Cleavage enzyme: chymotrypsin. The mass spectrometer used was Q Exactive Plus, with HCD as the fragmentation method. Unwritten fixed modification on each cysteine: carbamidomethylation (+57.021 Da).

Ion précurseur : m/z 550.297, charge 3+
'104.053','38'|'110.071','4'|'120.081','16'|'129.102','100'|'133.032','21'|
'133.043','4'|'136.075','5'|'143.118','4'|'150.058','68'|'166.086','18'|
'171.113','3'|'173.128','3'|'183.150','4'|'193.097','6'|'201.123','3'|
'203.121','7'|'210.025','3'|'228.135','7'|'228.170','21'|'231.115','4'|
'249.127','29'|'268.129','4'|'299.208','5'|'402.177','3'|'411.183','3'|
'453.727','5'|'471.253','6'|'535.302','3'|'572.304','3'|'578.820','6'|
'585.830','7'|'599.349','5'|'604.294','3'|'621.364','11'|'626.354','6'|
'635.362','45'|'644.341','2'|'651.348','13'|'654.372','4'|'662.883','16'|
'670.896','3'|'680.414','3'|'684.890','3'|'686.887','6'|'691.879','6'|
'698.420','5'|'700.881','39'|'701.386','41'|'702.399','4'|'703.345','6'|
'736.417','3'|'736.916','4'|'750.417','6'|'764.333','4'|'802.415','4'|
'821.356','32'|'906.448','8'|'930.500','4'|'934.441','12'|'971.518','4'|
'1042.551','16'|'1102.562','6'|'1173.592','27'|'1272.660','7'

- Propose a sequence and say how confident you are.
  VKAGDKVKAGDSLMVM
Probability: 0.99

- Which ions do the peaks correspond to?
  104.053 Imm-M, 150.058 y1+, 228.170 b2+, 231.115 y2-H2O+, 249.127 y2+, 299.208 b3+, 471.253 b5+, 535.302 b11++, 578.820 b12++, 599.349 b6+, 626.354 b13-H2O++, 635.362 b13++, 680.414 b7-H2O+, 691.879 b14-H2O++, 698.420 b7+, 700.881 b14++, 701.386 b14++ isotope, 750.417 b15++, 934.441 y9-NH3+